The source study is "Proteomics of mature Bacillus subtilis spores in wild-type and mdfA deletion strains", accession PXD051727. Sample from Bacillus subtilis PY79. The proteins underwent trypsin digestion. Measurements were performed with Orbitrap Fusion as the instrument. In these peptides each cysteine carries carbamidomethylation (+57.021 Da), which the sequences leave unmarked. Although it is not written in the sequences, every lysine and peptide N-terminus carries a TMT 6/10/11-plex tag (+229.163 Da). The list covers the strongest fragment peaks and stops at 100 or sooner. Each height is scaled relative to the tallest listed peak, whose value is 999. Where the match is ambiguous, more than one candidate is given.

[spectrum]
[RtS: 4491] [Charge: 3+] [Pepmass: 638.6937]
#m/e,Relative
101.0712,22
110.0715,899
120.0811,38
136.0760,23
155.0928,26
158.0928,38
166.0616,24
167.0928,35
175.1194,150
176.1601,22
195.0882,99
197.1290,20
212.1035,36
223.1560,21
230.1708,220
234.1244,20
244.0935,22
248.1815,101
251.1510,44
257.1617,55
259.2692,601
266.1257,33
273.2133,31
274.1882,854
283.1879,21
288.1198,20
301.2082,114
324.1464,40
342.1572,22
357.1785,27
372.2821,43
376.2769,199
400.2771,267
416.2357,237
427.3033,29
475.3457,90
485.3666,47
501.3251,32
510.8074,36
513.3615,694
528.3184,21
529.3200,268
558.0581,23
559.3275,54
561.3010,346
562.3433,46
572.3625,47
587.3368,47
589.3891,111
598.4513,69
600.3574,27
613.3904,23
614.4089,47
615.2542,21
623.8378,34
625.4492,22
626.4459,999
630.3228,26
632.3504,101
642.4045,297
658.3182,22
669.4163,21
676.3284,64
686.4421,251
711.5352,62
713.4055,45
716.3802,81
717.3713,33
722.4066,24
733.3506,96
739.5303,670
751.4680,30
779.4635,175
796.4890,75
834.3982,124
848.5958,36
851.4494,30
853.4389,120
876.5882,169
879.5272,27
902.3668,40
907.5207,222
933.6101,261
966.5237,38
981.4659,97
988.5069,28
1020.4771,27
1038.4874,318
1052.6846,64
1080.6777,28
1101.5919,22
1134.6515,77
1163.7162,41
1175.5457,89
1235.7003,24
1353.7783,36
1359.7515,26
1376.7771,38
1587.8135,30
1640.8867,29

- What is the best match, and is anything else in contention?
  AVLLLHGFTGN[+0.9840]TADVR [firm]

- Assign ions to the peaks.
  175.1194 (y1), 274.1882 (y2), 561.3010 (y5), 676.3284 (y6), 733.3506 (y7), 834.3982 (y8), 981.4659 (y9), 1038.4874 (y10), 1175.5457 (y11), 301.2082 (b1), 400.2771 (b2), 513.3615 (b3), 626.4459 (b4), 739.5303 (b5), 876.5882 (b6), 933.6101 (b7), 1080.6777 (b8), 1353.7783 (b11), 1640.8867 (b14), 158.0928 (y1-17), 257.1617 (y2-17), 658.3182 (y6-18), 1020.4771 (y10-18), 1163.7162 (b9-18), 273.2133 (a1), 372.2821 (a2), 485.3666 (a3), 598.4513 (a4), 711.5352 (a5), 848.5958 (a6), 1052.6846 (a8), 167.0928 (HG-28 internal), 195.0882 (HG internal), 223.1560 (LH-28 internal), 251.1510 (LH internal), 288.1198 (N[+0.9840]TA internal), 342.1572 (HGF internal), 110.0715 (immonium H), 120.0811 (immonium F), 230.1708 (cleaved tag)